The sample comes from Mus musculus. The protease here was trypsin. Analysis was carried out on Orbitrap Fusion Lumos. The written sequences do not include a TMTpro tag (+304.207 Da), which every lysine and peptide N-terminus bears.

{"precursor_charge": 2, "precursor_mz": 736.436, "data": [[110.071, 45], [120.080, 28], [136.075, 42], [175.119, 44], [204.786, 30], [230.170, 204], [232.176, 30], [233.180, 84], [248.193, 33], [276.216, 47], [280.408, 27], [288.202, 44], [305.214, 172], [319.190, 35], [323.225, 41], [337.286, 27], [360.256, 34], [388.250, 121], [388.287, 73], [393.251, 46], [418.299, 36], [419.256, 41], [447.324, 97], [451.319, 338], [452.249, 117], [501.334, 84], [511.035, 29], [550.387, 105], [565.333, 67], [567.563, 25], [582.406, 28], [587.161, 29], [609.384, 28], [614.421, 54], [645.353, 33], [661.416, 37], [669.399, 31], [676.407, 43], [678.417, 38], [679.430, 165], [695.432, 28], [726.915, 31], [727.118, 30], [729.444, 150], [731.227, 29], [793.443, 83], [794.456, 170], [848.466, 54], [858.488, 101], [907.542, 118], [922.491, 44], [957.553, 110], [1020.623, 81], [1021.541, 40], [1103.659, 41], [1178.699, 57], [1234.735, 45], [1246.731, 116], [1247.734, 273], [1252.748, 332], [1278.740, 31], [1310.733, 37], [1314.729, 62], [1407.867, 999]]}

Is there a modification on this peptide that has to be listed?
Yes. Mods: oxidation on M1.

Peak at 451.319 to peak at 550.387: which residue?
The spacing comes out at 99.068. That corresponds to valine (V), residue mass 99.068.

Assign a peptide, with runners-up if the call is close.
M(+15.99)ILDEVK (confident)

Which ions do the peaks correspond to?
305.214 intact tag | 451.319 y1 | 452.249 b1 | 501.334 b2-64 | 550.387 y2 | 565.333 b2 | 614.421 b3-64 | 661.416 y3-18 | 678.417 b3 | 679.430 y3 | 729.444 b4-64 | 793.443 b4 | 794.456 y4 | 858.488 b5-64 | 907.542 y5 | 922.491 b5 | 957.553 b6-64 | 1020.623 y6

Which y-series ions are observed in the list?
y1, y2, y3, y4, y5 and y6.

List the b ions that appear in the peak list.
b1, b2, b3, b4 and b5.